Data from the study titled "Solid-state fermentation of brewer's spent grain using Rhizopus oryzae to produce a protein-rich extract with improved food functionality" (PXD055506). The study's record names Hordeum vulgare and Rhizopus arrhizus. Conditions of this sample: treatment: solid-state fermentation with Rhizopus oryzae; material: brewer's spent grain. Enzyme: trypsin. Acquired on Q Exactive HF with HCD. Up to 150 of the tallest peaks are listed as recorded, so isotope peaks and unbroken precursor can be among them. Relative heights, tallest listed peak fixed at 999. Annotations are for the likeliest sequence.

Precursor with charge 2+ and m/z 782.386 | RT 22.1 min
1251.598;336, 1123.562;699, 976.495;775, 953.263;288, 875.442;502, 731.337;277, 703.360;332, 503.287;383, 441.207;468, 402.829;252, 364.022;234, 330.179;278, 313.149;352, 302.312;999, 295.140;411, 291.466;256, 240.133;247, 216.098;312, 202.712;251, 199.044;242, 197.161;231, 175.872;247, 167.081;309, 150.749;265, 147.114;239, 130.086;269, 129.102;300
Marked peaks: 147.114: y1 +K, 503.287: y4 +EVQ, 703.360: y6 +AE, 875.442: y8 +TA, 976.495: y9 +T, 1123.562: y10 +F, 1251.598: y11 +Q, 313.149: b3 +PSQ, 441.207: b4 +Q, 129.102: y1-H2O, 130.086: y1-NH3, 167.081: b2-H2O, 295.140: b3-H2O, 216.098: internal-SQ
Candidates, best first:
1. PSQQFTTAAEEVQK (prob. 0.99)
Modifications: none | Elemental formula: C67H106N18O25 | Monoisotopic mass: 1562.7577 Da | Matched intensity: 58% | Bonds covered: 7 of 13 | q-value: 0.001 | Order not shown by the fragments: P1-Q3, T7-A8, A9-E10, E11-Q13